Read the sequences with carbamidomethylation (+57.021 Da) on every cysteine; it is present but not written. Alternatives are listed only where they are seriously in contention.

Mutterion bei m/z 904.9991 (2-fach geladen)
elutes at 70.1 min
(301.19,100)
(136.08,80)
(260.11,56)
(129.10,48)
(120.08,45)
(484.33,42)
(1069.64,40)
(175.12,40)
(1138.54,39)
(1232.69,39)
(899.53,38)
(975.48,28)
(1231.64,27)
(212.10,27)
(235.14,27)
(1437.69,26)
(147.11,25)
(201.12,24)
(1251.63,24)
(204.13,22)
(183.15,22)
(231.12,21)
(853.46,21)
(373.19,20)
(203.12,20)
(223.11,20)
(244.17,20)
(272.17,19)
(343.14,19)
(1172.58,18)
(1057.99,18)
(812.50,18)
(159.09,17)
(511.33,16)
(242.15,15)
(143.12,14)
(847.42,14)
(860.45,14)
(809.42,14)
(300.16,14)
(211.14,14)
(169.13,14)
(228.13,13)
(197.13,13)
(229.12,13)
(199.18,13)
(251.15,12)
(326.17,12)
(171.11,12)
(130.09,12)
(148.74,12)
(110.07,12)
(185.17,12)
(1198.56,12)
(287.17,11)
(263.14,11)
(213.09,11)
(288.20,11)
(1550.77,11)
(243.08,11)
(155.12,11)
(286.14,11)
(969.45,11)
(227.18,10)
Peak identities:
136.08: immonium Y
484.33: y4
1069.64: y11
175.12: y1
899.53: y9
235.14: a2
812.50: y8
228.13: internal GGI
263.14: b2
288.20: y2
Candidate: YVSGGIYGLSGSAIPVLR, probability 0.90
PTMs: none
Elemental formula: C83H133N21O24
Precursor mass error: +0.2 ppm
Bonds covered: 7 of 17
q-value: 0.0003
Neutral mass: 1807.984 Da
Order taken from the database: Y1-V2, S3-Y7, G8-L9, G11-I14, P15-V16

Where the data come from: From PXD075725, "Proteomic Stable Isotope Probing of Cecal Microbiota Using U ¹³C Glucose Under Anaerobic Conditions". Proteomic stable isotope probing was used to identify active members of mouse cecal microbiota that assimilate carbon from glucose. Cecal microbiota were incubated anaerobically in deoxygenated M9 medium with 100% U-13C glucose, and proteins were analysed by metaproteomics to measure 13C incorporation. Sample conditions: organism: mouse cecal microbiota; treatment: 100% U-13C glucose labelling; medium: deoxygenated M9 medium with 0.3 g/L sodium thioglycolate; setting: anaerobic incubation. Peptides were produced with trypsin as the protease. MS2 spectra: HCD, acquired on Orbitrap Fusion Lumos.